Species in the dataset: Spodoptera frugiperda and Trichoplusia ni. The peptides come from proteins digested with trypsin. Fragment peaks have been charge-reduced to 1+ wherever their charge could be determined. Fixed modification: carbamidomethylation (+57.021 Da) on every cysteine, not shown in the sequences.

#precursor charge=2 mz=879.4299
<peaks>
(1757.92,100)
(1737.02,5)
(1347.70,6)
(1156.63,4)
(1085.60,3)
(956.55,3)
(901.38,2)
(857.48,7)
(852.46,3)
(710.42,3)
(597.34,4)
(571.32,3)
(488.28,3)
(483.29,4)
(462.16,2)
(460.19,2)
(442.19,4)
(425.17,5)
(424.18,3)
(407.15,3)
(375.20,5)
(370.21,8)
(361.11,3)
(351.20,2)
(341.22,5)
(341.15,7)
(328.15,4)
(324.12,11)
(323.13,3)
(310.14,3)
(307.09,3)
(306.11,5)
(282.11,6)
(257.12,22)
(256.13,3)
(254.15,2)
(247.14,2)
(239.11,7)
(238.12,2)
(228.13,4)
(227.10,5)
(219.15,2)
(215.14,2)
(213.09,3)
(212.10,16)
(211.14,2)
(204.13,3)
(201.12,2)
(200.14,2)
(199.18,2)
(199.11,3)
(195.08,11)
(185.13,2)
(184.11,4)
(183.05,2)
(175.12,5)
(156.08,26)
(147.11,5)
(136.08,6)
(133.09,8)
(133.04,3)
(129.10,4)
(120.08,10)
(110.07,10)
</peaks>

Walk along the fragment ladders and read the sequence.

Taking the precursor at m/z 879.4299 with its charge of 2+, we get a neutral mass of 1756.845 Da.

Here is the y series, read from the C-terminus and starting from water plus a proton (19.018):
y1 156.08: +137.06 = H
y2 257.12: +101.04 = T
y3 370.21: +113.09 = L/I
y4 483.29: +113.08 = L/I
y5 597.34: +114.05 = N
y6 710.42: +113.08 = L/I
y7 857.48: +147.06 = F
y8 956.55: +99.07 = V
y9 1085.60: +129.05 = E
y10 1156.63: +71.03 = A
Beyond the last y ion, up to the whole peptide (MH+): 601.22 = a stretch of undetermined residues

b ions, from the N-terminus, starting at a proton (1.007):
b2 212.10: +211.09 = tentatively N + P, order unknown
b3 341.15: +129.05 = E
b4 442.19: +101.04 = T
b ion 901.38: +459.19 = a stretch of undetermined residues

b 442.19 plus y 1156.63 differs from the neutral mass plus two protons by 160.04 = C(+57.02)

Reading, N- to C-terminus: <211.09>ETCAEVFLNLLTH (unresolved stretches are given as masses). I and L are not distinguished.

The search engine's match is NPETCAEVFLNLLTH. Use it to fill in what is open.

NP accounts for the 211.09 gap (calc. 211.096).
The peptide's calculated mass is 1756.845 Da.

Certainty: 0.99
Fragment matches: 156.08 y1, 257.12 y2, 212.10 b2, 324.12 b3-NH3, 195.08 b2-NH3, 120.08 F immonium, 110.07 H immonium, 370.21 y3, 341.15 b3, 239.11 y2-H2O, 857.48 y7, 341.22 int LNL, 227.10 int PE, 375.20 int FLN, 425.17 b4-NH3, 228.13 int LN, 184.11 a2, 328.15 int PET, 442.19 b4, 597.34 y5, 483.29 y4, 1156.63 y10, 361.11 int CAE, 310.14 int PET-H2O, 710.42 y6, 956.55 y8, 424.18 b4-H2O, 133.04 C(cam) immonium, 488.28 int FLNL, 199.11 int PE-CO, 1085.60 y9, 323.13 b3-H2O, 247.14 int VF, 460.19 int CAEV, 200.14 int LN-CO, 462.16 int ETCA, 215.14 int LT, 219.15 int VF-CO, 901.38 b8